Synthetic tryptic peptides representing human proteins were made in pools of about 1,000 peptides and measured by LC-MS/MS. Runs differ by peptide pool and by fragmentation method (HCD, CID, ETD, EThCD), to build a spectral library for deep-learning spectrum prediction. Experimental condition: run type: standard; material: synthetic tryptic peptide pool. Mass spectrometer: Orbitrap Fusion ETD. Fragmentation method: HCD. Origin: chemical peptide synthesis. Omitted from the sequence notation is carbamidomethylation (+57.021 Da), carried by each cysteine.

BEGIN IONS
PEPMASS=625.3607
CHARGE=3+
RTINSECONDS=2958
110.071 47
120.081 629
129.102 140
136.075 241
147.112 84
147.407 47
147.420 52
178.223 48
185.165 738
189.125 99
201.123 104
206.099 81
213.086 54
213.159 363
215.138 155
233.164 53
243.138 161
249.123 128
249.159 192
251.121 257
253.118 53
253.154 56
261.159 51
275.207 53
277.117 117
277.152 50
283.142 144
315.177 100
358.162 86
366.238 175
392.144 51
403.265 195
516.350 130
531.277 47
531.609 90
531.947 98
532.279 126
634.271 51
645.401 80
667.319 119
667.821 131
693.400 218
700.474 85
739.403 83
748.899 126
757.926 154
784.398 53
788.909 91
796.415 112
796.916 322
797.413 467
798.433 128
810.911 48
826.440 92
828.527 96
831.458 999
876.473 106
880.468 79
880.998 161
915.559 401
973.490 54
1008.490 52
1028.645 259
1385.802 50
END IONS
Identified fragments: 147.112 (y1+); 275.207 (y2+); 403.265 (y4+); 516.350 (y5+); 700.474 (y7+); 828.527 (y8+); 915.559 (y9+); 1028.645 (y10+); 1385.802 (y13+); 693.400 (y13++); 757.926 (y14++); 831.458 (y15++); 880.998 (y16++); 213.159 (b2+); 129.102 (y1-H2O+); 185.165 (a2+); 201.123 (int(LS)); 215.138 (int(EL-CO)); 243.138 (int(EL)); 249.123 (int(FE-CO)); 277.117 (int(FE)); 358.162 (int(DEL)); 392.144 (int(FED)); 120.081 (immonium F)
Match: IVFEDELLSQALLGAKK - secure, 99%
Theoretical neutral mass: 1873.0561 Da; Precursor error: +2.2 ppm; Matched intensity: 56%; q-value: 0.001; Measured neutral mass: 1873.060 Da